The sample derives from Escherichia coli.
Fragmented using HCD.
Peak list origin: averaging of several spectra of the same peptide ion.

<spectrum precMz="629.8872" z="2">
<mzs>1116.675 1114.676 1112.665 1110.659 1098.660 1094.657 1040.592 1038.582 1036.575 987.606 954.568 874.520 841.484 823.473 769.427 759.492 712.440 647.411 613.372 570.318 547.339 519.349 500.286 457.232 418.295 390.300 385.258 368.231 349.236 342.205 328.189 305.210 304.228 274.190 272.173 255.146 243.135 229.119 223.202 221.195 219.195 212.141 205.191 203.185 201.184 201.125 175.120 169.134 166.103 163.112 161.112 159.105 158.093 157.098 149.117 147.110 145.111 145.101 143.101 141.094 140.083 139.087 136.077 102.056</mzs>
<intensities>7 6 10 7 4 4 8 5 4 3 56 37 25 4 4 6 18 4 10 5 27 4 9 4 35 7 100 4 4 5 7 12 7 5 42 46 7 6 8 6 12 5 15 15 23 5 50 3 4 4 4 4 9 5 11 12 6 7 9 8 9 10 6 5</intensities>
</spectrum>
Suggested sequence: (+304.21)-LEVLDIPR
Assignment confidence: 99%
Formula: C50[13C]7H99N14[15N]O16
Calculated monoisotopic mass: 1257.7599 Da
Bond coverage: 7 of 7
Assigned peaks: 102.056 imm(E), 158.093 y1-NH3, 175.120 y1, 201.125 internal-EV-CO, 229.119 internal-EV, 255.146 y2-NH3, 272.173 y2, 305.210 cleaved tag, 328.189 internal-VLD, 342.205 internal-EVL, 368.231 y3-NH3, 385.258 y3, 390.300 a1, 418.295 b1, 457.232 internal-EVLD, 500.286 y4, 519.349 a2, 547.339 b2, 613.372 y5, 712.440 y6, 759.492 b4, 823.473 y7-H2O, 841.484 y7, 874.520 b5, 987.606 b6